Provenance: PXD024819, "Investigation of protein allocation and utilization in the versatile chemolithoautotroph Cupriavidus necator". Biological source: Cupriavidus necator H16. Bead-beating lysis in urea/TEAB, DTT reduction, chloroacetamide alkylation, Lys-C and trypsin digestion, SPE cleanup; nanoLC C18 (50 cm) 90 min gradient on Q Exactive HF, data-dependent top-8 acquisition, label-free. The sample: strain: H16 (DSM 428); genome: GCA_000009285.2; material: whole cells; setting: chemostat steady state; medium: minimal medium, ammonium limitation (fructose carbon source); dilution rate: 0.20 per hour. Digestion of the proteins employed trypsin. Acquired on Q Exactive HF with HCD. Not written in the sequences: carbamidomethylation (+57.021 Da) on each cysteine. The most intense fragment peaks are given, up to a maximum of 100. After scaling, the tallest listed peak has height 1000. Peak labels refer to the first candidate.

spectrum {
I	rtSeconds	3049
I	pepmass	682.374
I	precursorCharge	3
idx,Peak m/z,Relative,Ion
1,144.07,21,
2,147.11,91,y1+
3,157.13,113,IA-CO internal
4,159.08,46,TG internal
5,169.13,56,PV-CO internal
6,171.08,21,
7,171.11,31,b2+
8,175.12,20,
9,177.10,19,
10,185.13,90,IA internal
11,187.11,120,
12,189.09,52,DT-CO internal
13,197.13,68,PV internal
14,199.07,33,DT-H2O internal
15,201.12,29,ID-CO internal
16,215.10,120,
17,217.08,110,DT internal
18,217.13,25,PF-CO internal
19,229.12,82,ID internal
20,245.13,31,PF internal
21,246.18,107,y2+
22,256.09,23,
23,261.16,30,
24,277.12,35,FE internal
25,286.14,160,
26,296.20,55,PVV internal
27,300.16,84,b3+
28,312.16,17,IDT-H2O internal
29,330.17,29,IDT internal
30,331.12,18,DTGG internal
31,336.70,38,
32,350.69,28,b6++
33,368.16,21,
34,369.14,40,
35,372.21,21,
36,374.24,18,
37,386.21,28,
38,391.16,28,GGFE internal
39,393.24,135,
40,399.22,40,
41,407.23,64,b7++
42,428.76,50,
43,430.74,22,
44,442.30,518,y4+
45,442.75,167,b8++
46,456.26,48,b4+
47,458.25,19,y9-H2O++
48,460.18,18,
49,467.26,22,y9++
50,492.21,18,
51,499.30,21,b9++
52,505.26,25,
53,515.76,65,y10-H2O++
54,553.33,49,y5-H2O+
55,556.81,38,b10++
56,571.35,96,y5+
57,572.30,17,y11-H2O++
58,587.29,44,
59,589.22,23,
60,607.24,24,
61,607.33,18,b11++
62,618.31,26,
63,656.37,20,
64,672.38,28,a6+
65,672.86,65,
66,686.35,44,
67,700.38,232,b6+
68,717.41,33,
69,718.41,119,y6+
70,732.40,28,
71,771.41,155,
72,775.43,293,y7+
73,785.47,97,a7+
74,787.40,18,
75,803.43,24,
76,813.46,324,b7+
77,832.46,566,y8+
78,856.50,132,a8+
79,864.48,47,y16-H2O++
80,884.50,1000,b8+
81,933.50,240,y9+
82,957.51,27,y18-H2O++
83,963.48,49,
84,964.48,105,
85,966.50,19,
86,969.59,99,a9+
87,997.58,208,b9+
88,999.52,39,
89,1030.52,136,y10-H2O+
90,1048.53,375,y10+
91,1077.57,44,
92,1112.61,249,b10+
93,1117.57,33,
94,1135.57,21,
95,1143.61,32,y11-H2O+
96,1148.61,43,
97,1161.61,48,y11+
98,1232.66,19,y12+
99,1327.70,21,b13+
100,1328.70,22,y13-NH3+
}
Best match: IGERPFIAIDTGGFEPVVK
Match probability: 0.99
Modified residues: none
Formula: C95H149N23O27
Precursor neutral mass: 2044.100 Da
Residues the ladder does not order: I1-G2, P5-F6, P16-V17